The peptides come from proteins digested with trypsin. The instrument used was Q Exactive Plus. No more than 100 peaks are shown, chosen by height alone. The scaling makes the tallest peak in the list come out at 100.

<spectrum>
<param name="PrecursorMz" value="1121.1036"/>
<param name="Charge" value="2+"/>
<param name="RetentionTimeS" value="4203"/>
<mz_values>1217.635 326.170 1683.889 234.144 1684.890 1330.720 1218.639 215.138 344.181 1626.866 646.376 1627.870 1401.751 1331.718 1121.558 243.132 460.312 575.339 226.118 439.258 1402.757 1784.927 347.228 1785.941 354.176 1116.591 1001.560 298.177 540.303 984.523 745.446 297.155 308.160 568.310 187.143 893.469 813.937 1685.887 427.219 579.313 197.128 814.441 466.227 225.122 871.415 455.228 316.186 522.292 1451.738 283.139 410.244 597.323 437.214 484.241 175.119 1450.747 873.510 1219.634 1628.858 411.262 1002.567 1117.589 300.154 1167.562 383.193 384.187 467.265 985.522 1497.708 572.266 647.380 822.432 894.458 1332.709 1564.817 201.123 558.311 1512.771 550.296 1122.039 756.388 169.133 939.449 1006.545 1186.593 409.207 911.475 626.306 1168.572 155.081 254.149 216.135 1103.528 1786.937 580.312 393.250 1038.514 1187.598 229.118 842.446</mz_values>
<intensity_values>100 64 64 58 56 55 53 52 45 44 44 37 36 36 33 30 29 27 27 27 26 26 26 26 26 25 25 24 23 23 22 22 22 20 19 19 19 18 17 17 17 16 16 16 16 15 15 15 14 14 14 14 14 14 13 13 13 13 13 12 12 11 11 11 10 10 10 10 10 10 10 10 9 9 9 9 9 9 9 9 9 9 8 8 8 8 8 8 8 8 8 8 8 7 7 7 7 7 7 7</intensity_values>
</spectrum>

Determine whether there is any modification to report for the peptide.
No, none.

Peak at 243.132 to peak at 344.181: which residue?
They sit 101.049 apart, and that matches threonine (T) (residue mass 101.048).

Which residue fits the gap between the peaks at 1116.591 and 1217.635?
The step is 101.044; threonine (T) has residue mass 101.048 and matches it.

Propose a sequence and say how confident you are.
ELTLTGPQAITDQQVADLISK
Estimated confidence: 99%

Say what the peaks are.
[(155.081, "int GP"), (201.123, "int IS"), (215.138, "a2"), (216.135, "y2-H2O"), (225.122, "b2-H2O"), (226.118, "int PQ"), (229.118, "int DL"), (234.144, "y2"), (243.132, "b2"), (283.139, "int GPQ"), (297.155, "int PQA"), (300.154, "int ADL"), (316.186, "a3"), (326.170, "b3-H2O"), (344.181, "b3"), (347.228, "y3"), (354.176, "int GPQA"), (384.187, "int TGPQ"), (439.258, "b4-H2O"), (460.312, "y4"), (540.303, "b5-H2O"), (558.311, "b5"), (575.339, "y5"), (597.323, "b6-H2O"), (646.376, "y6"), (647.380, "y6 13C"), (745.446, "y7"), (813.937, "y15²⁺"), (814.441, "y15²⁺ 13C"), (822.432, "b8-H2O"), (842.446, "y16²⁺"), (893.469, "b9-H2O"), (894.458, "b9-NH3"), (911.475, "b9"), (1001.560, "y9"), (1002.567, "y9 13C"), (1006.545, "b10-H2O"), (1116.591, "y10"), (1117.589, "y10 13C"), (1217.635, "y11"), (1218.639, "y11 13C"), (1219.634, "y11 13C2"), (1330.720, "y12"), (1331.718, "y12 13C"), (1401.751, "y13"), (1402.757, "y13 13C"), (1626.866, "y15"), (1627.870, "y15 13C"), (1683.889, "y16"), (1684.890, "y16 13C"), (1685.887, "y16 13C2"), (1784.927, "y17"), (1785.941, "y17 13C"), (1786.937, "y17 13C2")]

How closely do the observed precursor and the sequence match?
The expected m/z is 1121.1023, making the error +1.2 ppm.

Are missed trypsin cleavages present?
No site was missed.